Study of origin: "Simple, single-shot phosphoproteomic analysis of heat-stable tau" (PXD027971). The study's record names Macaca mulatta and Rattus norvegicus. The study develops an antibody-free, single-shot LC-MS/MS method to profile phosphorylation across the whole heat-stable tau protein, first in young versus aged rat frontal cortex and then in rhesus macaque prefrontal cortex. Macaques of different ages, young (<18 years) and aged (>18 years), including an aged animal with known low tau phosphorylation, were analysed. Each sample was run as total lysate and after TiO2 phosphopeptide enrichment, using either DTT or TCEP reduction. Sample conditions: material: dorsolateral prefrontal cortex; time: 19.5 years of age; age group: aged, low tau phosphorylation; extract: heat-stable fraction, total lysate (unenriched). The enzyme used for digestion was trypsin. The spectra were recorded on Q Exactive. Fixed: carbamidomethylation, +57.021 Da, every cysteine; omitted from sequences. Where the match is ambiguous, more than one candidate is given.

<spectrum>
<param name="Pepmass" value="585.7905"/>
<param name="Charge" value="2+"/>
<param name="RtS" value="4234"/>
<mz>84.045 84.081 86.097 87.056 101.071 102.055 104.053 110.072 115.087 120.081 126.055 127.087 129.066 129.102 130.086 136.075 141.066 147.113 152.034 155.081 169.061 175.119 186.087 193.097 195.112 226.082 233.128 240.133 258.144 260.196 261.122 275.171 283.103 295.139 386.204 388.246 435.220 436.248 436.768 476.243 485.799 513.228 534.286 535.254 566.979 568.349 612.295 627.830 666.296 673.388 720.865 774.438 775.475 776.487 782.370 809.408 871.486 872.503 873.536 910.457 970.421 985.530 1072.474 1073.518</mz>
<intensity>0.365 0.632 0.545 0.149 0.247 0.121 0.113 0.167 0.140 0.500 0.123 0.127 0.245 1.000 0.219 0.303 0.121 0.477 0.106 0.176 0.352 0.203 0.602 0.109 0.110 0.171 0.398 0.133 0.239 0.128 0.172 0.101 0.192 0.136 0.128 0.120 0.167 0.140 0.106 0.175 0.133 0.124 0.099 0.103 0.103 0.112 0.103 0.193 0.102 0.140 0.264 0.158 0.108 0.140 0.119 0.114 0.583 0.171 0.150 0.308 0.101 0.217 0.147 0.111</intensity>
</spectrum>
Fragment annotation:
y1 +K	147.113
y5	435.220
y6 +V	534.286
y8 +FQ	809.408
y9 +T	910.457
y10 +Y	1073.518
b2 +PY	261.122
y1-H2O	129.102
y1-NH3	130.086
a2	233.128
Q-NH3 immonium	84.045
K-NH3 immonium	84.081
Q immonium	101.071
F immonium	120.081
Y immonium	136.075
Candidates, best first:
  PYTFQVSSGGK (high)
Mods: none
Calculated monoisotopic mass: 1169.5717 Da
Precursor error: -4.5 ppm
Intensity explained: 37%
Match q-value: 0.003
Neutral mass: 1169.566 Da
Residues whose order the peaks leave open: F4-Q5, S7-G10